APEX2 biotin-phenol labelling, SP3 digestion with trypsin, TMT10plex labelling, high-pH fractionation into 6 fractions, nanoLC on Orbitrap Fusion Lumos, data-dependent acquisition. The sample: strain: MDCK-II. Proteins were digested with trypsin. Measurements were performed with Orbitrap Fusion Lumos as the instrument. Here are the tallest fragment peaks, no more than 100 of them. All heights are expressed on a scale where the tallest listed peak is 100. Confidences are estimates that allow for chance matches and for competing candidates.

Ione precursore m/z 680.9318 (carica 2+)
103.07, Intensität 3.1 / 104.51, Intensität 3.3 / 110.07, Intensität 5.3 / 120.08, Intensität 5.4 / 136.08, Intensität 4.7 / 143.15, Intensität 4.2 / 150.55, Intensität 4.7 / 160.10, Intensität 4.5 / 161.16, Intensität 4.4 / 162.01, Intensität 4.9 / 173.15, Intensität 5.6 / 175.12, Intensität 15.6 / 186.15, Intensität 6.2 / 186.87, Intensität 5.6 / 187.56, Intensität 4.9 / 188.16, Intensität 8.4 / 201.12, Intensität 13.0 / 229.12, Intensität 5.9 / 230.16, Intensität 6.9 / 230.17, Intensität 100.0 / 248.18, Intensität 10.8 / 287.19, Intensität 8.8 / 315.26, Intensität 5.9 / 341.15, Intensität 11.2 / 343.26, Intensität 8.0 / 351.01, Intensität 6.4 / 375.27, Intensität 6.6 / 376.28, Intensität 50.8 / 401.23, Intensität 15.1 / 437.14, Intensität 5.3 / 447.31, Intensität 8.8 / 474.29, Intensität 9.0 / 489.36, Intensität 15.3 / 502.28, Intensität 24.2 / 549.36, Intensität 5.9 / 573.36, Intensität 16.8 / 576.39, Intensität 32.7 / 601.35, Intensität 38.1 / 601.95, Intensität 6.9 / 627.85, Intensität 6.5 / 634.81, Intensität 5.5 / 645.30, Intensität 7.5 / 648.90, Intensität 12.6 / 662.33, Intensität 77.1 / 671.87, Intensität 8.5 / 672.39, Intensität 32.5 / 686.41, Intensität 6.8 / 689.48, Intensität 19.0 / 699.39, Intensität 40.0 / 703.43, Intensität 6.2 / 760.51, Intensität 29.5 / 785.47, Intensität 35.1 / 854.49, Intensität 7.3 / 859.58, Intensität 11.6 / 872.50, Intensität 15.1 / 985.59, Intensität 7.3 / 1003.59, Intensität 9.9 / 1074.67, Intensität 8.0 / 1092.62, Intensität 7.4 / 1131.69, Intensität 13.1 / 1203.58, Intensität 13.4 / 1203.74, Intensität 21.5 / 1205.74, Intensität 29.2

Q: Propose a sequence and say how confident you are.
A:
  (tmt)-GNTVALSLK(tmt), 0.99

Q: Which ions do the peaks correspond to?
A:
230.17 → tag ion
376.28 → y1
601.35 → b4
785.47 → b6
576.39 → y3
672.39 → b5
760.51 → y5
502.28 → b3
689.48 → y4
573.36 → a4
489.36 → y2
872.50 → b7
401.23 → b2
859.58 → y6
474.29 → a3
287.19 → b1
1074.67 → y8
985.59 → b8
854.49 → b7-H2O

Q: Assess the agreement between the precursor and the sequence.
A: We calculate m/z 680.9318, so the error is -0.1 ppm.